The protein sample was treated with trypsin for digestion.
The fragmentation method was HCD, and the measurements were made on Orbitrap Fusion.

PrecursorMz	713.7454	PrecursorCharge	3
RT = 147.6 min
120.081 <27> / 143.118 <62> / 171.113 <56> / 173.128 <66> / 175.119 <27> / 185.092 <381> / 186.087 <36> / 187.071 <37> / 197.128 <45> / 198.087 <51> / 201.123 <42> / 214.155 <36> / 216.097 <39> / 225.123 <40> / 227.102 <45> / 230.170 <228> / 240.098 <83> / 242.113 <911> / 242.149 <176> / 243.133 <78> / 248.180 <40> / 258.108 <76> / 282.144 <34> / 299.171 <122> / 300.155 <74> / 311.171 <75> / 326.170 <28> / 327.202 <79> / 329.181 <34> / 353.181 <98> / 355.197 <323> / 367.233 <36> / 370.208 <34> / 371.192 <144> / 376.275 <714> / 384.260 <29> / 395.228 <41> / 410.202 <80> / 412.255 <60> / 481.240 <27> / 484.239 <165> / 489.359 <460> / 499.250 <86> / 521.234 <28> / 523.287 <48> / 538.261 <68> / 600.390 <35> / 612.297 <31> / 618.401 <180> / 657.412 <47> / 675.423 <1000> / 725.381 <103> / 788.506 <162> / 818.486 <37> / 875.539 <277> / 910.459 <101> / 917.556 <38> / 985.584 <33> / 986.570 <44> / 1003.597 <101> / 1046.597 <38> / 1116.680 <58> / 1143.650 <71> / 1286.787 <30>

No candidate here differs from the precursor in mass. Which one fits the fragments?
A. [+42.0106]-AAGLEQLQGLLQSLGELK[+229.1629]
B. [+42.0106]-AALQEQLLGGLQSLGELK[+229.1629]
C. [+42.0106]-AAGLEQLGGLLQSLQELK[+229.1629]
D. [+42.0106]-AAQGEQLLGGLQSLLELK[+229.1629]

Option: A; peptide: [+42.0106]-AAGLEQLQGLLQSLGELK[+229.1629]. The b and y ion matches total 16 for A, 9 for B, 9 for C and 6 for D.

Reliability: 99%
Interpreted peaks:
  143.118 GL-CO internal
  171.113 GL internal
  173.128 SL-CO internal
  185.092 b_2
  186.087 QG internal
  187.071 GE internal
  198.087 QS-H2O internal
  201.123 SL internal
  214.155 QL-CO internal
  216.097 QS internal
  225.123 LE-H2O internal
  230.170 tag ion
  240.098 EQ-H2O internal
  242.113 b_3
  242.149 QL internal
  243.133 LE internal
  258.108 EQ internal
  282.144 GLE-H2O internal
  299.171 LQG internal
  300.155 GLE internal
  311.171 LQS-H2O internal
  327.202 a_4
  329.181 LQS internal
  353.181 LEQ-H2O internal
  355.197 b_4
  370.208 QLQ internal
  371.192 LEQ internal
  376.275 y_1
  412.255 LQGL internal
  484.239 b_5
  489.359 y_2
  499.250 EQLQ internal
  600.390 y_3-H2O
  612.297 b_6
  618.401 y_3
  657.412 y_4-H2O
  675.423 y_4
  725.381 b_7
  788.506 y_5
  875.539 y_6
  910.459 b_9
  985.584 y_7-H2O
  986.570 y_7-NH3
  1003.597 y_7
  1116.680 y_8
  1286.787 y_10